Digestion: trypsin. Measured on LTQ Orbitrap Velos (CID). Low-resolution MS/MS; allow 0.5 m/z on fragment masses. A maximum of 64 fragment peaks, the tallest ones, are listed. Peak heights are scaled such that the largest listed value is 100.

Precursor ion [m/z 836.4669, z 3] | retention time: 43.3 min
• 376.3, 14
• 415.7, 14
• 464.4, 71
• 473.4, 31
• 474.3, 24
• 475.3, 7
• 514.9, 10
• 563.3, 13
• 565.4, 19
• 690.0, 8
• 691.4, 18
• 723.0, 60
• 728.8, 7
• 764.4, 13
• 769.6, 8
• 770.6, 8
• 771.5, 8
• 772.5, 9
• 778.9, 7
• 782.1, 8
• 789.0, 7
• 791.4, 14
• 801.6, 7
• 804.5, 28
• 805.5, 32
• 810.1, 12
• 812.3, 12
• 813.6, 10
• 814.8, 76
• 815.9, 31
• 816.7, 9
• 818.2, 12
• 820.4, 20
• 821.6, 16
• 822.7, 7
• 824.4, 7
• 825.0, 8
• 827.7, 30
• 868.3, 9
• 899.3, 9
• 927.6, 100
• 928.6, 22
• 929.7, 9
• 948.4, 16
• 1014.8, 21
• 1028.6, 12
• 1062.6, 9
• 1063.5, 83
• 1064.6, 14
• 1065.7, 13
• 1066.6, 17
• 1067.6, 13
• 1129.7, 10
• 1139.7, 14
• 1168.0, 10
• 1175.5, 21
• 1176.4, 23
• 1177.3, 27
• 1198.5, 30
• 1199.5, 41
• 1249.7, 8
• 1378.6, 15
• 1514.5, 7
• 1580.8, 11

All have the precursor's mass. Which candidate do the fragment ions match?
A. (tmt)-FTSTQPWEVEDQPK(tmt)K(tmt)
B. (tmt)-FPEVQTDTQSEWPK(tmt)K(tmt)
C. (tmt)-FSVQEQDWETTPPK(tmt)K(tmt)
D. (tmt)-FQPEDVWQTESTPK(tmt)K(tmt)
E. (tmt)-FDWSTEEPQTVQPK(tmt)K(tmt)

Pick C, (tmt)-FSVQEQDWETTPPK(tmt)K(tmt).

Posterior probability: 99%
Matched peaks: y1 at 376.3; y3^2+ at 415.7; b2 or y4^2+ at 464.4; y5^2+ or y9-H2O^3+ at 514.9; b3 at 563.3; y6^2+ at 565.4; b9^2+ at 690.0; b4 at 691.4; y8^2+ at 723.0; b11-H2O^2+ at 782.1; y3-NH3 at 813.6; b5 at 820.4; y4 at 927.6; y4 isotope at 928.6; b6 at 948.4; y5 at 1028.6; b7 at 1063.5; b7 isotope at 1064.6; y6 at 1129.7; b8 at 1249.7; b9 at 1378.6; b11 at 1580.8